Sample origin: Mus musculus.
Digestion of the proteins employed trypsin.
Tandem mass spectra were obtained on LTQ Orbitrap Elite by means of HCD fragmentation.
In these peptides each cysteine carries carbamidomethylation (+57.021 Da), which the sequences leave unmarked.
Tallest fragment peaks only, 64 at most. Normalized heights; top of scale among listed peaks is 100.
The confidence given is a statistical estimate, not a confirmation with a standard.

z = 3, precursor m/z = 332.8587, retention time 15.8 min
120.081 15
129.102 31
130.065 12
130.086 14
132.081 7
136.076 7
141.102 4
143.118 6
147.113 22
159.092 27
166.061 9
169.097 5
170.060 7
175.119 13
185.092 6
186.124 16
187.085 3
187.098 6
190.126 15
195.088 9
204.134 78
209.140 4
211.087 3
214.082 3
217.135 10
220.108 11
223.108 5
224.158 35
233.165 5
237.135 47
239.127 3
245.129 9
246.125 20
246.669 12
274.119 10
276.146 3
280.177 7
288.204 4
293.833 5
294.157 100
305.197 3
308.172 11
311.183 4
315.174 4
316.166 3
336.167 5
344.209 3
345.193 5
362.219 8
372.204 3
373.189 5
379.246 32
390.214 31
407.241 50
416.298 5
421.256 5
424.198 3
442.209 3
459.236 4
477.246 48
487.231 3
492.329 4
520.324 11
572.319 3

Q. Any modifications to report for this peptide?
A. Modifications to report: none.

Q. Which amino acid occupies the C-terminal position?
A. K = lysine.

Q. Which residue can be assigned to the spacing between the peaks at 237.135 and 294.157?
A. Here the gap is 57.022, a match for glycine (G) with its residue mass of 57.021.

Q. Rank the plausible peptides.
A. VHGILSWGK
Probability: 99%

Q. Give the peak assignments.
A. 129.102 is y1-H2O | 130.086 is y1-NH3 | 147.113 is y1 | 159.092 is imm(W) | 186.124 is y2-H2O | 187.098 is y3-NH3(2+) | 195.088 is internal HG | 204.134 is y2 | 209.140 is a2 | 237.135 is b2 | 239.127 is y4(2+) | 246.125 is internal SW-CO | 274.119 is internal SW | 276.146 is b3-H2O | 294.157 is b3 | 308.172 is internal HGI | 372.204 is y7-NH3(2+) | 373.189 is y3-NH3 | 379.246 is a4 | 390.214 is y3 | 407.241 is b4 | 421.256 is internal HGIL | 459.236 is y4-H2O | 477.246 is y4 | 492.329 is a5 | 520.324 is b5 | 572.319 is y5-H2O

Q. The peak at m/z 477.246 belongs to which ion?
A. The m/z 477.246 peak is y4, meaning the last 4 residues (SWGK), charge 1+.